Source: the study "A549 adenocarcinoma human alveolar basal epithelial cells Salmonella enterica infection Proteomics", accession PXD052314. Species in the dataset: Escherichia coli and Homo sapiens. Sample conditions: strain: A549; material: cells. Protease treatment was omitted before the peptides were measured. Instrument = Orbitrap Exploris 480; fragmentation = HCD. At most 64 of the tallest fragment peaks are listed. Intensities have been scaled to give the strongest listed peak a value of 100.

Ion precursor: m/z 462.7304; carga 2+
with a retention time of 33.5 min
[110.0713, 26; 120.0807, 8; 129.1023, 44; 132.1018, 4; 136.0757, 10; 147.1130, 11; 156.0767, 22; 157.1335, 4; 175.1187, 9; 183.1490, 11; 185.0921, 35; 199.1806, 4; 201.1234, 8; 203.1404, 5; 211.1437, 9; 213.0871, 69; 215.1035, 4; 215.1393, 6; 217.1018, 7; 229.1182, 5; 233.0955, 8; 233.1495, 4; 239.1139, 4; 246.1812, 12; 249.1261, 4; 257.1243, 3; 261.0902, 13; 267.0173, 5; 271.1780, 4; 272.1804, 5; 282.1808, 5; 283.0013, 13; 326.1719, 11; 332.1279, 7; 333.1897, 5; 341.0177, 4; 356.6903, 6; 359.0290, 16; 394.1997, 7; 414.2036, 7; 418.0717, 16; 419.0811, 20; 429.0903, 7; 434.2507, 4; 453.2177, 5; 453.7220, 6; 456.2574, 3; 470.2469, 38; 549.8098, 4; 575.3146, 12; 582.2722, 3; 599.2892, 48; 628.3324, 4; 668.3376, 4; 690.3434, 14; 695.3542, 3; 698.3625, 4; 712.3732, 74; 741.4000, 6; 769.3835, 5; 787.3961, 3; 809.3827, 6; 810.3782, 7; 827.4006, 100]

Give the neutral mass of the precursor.
Result 923.446 Da; calc: (m/z − 1.00728) × 2.

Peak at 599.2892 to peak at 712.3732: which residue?
The gap comes to 113.0840. The residue that fits is leucine or isoleucine (L/I), residue mass 113.0841.

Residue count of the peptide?
8 residues long.

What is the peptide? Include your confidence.
1) PDLEGRTH | 99%

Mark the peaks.
imm(H) at 110.0713 | y(1) at 156.0767 | a(2) at 185.0921 | internal DL-28 at 201.1234 | b(2) at 213.0871 | internal DL at 229.1182 | y(2)-18 at 239.1139 | y(2) at 257.1243 | b(3) at 326.1719 | y(6)^2 at 356.6903 | y(7)^2 at 414.2036 | y(4)-17 at 453.2177 | parent-18^2 at 453.7220 | internal LEGR at 456.2574 | y(4) at 470.2469 | y(5) at 599.2892 | b(6) at 668.3376 | y(6) at 712.3732 | b(7) at 769.3835 | y(7)-18 at 809.3827 | y(7)-17 at 810.3782 | y(7) at 827.4006

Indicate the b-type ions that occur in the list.
b2, b3, b6 and b7.

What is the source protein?
26S proteasome regulatory subunit 7 (PSMC2, P35998, Homo sapiens), residues 346 to 353.

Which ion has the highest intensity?
m/z 827.4006 is due to y(7), that is, the last 7 residues (DLEGRTH), charge 1+.

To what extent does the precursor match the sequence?
Since the calculated m/z is 462.7303, the error works out to +0.2 ppm.